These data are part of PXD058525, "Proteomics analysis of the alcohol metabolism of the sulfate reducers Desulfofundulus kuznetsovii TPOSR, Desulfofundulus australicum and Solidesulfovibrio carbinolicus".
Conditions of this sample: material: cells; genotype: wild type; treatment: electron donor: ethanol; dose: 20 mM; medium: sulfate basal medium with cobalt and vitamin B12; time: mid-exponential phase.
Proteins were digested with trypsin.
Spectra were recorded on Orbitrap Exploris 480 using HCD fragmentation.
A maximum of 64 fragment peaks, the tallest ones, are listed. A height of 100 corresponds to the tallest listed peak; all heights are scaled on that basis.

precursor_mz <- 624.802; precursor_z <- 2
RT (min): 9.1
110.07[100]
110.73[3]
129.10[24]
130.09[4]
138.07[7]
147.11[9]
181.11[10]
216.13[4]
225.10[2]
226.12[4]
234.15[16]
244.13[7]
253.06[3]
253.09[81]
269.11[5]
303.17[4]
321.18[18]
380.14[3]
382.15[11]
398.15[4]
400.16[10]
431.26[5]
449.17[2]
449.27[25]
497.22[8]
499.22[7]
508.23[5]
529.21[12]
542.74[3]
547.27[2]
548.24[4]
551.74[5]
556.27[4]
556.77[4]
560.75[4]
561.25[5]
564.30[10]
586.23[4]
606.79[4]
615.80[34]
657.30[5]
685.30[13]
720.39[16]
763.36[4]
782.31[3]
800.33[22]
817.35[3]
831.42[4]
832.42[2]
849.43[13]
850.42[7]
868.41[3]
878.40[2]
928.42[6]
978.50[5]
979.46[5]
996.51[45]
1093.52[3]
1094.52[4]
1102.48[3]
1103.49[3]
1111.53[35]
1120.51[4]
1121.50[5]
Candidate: HDFEGVDKSSK
P(correct): 0.99
Elemental formula: C53H81N15O20; Explained intensity: 86%; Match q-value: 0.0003; Neutral mass: 1247.589 Da; Stretches of unproven order: none
Labelled peaks: {"110.07": "immonium H", "129.10": "y1-H2O", "130.09": "y1-NH3", "147.11": "y1", "216.13": "y2-H2O", "225.10": "a2", "234.15": "y2", "244.13": "internal DK", "253.09": "b2", "303.17": "y3-H2O", "321.18": "y3", "382.15": "b3-H2O", "400.16": "b3", "431.26": "y4-H2O", "449.27": "y4", "499.22": "b9-H2O(2+)", "508.23": "b9(2+)", "529.21": "b4", "542.74": "b10-H2O(2+)", "547.27": "y5-NH3", "551.74": "b10(2+)", "556.27": "y10(2+)", "556.77": "y10(2+) M+1", "564.30": "y5", "586.23": "b5", "615.80": "precursor-H2O(2+)", "657.30": "a6", "685.30": "b6", "720.39": "y7", "782.31": "b7-H2O", "800.33": "b7", "831.42": "y8-H2O", "832.42": "y8-NH3", "849.43": "y8", "928.42": "b8", "978.50": "y9-H2O", "996.51": "y9", "1093.52": "y10-H2O", "1094.52": "y10-NH3", "1102.48": "b10", "1103.49": "b10 M+1", "1111.53": "y10"}